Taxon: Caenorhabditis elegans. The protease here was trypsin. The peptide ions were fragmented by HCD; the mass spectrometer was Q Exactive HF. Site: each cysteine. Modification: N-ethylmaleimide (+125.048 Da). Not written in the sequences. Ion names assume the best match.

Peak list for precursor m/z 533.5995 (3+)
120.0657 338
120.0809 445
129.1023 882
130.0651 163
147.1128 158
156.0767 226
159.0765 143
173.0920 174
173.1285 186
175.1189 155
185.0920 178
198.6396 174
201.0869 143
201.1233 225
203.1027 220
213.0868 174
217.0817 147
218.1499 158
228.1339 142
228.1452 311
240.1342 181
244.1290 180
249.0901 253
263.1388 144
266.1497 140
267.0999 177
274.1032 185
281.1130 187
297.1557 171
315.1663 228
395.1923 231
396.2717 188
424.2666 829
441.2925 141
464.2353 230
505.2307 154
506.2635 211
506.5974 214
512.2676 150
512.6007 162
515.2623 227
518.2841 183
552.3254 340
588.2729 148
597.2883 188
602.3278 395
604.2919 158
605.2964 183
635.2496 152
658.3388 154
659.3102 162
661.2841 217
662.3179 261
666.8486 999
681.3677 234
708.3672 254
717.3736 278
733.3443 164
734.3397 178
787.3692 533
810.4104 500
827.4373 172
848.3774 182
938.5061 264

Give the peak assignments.
  120.0657 y1 +T
  267.0999 y2 +M[Oxidation]
  661.2841 y6
  395.1923 y7++ +K
  228.1452 b2 +RA
  424.2666 b4 +PV
  552.3254 b5 +Q
  681.3677 b6 +E
  810.4104 b7 +E
  938.5061 b8 +K
  518.2841 b9++ +P
  602.3278 b11++ +PA
  666.8486 b12++ +E
  203.1027 y2-CH4SO
  249.0901 y2-H2O
  597.2883 y6-CH4SO
  658.3388 b12-NH3++
  396.2717 a4
  512.2676 parent-CH4SO+++
  266.1497 internal PPA
  512.6007 parent-CH4SO+++ iso1

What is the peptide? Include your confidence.
RAPVQEEKPPAEM[Oxidation]T
How sure: 0.99

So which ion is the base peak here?
The annotation at m/z 666.8486 is b12++, which stands for the first 12 residues (RAPVQEEKPPAE), charge 2+.